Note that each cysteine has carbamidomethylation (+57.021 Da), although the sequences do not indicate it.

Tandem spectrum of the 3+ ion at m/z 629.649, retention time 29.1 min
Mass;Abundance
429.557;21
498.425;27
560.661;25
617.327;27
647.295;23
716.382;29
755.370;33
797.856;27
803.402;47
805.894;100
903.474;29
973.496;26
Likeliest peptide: YITAENENHVVELEAR (confidence 90%)
Mods: none
Elemental formula: C81H127N23O29
Share of listed intensity explained: 46%
Cleavages seen: 4 of 15
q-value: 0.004
Observed mass: 1885.925 Da
Order not fixed by the main ion series: Y1-I2, A4-V10, E12-R16
What each peak is:
mz,ion
617.327,y_5
716.382,y_6
755.370,y_13^2
805.894,y_14^2

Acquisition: The sample comes from Arabidopsis thaliana. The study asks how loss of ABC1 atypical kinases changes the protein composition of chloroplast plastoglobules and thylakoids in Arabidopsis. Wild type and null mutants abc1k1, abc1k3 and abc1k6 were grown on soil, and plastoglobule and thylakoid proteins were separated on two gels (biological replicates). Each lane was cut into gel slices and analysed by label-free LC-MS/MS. The protein sample was treated with trypsin for digestion. Spectra from Q Exactive.